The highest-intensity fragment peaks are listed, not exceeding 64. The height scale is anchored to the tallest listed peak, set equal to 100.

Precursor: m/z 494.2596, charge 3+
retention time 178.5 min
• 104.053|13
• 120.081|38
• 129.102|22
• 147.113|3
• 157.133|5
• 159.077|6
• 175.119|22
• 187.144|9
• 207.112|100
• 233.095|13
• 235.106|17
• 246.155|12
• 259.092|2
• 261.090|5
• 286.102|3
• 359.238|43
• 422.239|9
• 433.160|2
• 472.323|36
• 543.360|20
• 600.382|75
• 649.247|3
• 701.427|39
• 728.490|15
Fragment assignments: Imm-F 120.081; internal-TG 159.077; y1 175.119; a2 207.112; b2 235.106; y2 246.155; internal-EE 259.092; y3 359.238; y4 472.323; y5 543.360; y6 600.382; b6-H2O 649.247; y7 701.427
Proposed peptide: SFSSEELTGALLAR (confident, 99%)
Calculated mass: 1479.7569 Da
Precursor error: +0.0 ppm
Share of listed intensity explained: 81%
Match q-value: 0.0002
Protein's organism: Pseudomonas putida
Residues whose order the peaks leave open: S1-F2, S3-L7

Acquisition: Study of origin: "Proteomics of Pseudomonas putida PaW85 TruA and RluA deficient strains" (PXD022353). Organism: Pseudomonas putida KT2440. The sample: strain: PaW85 (KT2440 isogenic); material: whole cells; genotype: truA deletion; medium: M9 glucose + casamino acids; time: mid-log phase. Proteolytic enzyme: trypsin. The peptides were measured on LTQ Orbitrap XL.